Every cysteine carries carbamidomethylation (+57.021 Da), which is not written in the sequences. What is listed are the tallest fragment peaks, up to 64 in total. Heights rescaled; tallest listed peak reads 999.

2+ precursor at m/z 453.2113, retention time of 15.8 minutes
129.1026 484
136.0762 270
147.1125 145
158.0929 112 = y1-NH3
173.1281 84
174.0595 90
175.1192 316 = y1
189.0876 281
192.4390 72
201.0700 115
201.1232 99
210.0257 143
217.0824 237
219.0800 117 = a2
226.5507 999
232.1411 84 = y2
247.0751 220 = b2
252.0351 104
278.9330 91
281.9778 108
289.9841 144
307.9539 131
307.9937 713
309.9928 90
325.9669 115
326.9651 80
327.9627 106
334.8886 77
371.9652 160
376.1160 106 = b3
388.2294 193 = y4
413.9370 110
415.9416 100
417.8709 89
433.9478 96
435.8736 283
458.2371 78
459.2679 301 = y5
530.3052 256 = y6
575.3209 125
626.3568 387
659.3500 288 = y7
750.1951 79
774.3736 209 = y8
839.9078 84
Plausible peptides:
- MDEAAGVGR, 99%
Molecular formula: C35H60N12O14S | Matched intensity: 26% | Residues the ladder does not order: G6-V7

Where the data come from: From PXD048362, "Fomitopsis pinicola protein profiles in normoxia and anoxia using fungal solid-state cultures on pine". In terms of species, the sample is from Fomitopsis pinicola. For digestion, trypsin was used. Acquisition instrument: Orbitrap Exploris 480.